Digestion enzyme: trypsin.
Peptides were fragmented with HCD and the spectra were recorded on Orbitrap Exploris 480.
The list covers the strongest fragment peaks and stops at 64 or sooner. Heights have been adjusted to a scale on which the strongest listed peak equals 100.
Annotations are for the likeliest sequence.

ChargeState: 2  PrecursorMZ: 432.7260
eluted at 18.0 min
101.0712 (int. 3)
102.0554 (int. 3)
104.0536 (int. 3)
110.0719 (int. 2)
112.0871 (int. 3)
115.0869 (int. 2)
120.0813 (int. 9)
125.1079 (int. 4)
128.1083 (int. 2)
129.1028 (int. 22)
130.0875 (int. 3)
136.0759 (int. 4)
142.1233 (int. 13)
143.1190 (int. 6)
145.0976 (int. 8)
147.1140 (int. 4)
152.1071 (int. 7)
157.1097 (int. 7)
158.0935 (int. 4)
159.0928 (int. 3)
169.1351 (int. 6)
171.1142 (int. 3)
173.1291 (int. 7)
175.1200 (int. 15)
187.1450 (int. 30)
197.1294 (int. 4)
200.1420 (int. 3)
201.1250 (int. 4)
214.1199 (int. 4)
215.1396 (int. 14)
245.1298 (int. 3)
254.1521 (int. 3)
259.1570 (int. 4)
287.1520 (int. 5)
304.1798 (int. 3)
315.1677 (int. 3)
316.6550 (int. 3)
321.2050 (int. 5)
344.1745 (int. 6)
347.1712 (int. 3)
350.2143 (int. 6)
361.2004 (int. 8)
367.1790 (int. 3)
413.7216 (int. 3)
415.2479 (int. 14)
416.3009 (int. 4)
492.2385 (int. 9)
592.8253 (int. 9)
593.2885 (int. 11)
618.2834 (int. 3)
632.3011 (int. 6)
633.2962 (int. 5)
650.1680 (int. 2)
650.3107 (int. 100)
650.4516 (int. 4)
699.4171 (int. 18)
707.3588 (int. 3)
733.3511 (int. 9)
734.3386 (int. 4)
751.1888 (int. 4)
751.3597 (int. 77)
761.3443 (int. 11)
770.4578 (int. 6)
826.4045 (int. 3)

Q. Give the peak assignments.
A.
mz,ion
175.1200,y1
361.2004,y2
492.2385,y3
593.2885,y4
650.3107,y5
751.3597,y6
215.1396,b2
157.1097,y1-H2O
158.0935,y1-NH3
344.1745,y2-NH3
632.3011,y5-H2O
316.6550,y5-H2O++
733.3511,y6-H2O
734.3386,y6-NH3
367.1790,y6-H2O++
197.1294,b2-H2O
254.1521,b3-H2O
187.1450,a2
104.0536,M immonium
112.0871,R-NH3 immonium
159.0928,W immonium

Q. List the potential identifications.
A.
1. LTGTMWR | 99%

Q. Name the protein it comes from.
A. Probable septum site-determining protein MinC (minC, A0A8S0WKK3), residues 214 to 220.

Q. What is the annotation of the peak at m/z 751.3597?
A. m/z 751.3597 represents y6, namely the last 6 residues (TGTMWR), charge 1+.

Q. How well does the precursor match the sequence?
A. The theoretical m/z is 432.7235, which gives an error of +5.9 ppm.